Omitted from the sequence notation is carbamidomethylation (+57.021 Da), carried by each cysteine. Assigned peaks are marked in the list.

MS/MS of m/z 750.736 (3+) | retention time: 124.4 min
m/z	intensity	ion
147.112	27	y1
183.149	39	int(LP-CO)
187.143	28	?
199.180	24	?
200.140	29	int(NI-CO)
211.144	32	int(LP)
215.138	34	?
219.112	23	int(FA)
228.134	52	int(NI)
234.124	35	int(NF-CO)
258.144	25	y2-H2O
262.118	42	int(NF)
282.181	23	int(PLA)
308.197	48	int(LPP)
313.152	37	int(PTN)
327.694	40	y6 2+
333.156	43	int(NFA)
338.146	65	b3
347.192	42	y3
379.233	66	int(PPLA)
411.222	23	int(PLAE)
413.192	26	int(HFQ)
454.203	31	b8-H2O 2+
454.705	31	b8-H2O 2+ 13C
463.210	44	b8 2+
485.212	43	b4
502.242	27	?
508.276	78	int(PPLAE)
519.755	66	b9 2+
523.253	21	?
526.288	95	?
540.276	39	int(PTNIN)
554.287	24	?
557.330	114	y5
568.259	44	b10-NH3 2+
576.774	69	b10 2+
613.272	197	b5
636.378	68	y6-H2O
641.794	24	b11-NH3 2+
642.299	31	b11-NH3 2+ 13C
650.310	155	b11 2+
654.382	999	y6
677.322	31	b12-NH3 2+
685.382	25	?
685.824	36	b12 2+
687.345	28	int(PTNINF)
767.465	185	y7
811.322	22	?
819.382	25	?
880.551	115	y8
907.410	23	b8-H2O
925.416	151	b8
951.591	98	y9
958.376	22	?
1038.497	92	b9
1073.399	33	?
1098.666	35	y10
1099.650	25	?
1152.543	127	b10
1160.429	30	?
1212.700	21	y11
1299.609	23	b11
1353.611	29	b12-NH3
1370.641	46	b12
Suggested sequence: AEHFQPTNINFALLPPLAEK - 99%
Mods: none; Intensity explained: 90%; Cleavages seen: 13 of 19; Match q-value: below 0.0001; Protein match: Methylenetetrahydrofolate--tRNA-(uracil-5-)-methyltransferase TrmFO (trmFO, Q6MHW5); Measured neutral mass: 2249.186 Da

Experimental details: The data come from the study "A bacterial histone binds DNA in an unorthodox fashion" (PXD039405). Sample conditions: organism: Bdellovibrio bacteriovorus; material: cells; extract: whole cell extract; method: Q Exactive, HCD, 120 min gradient. Digestion of the proteins employed trypsin. Spectra were acquired by HCD fragmentation.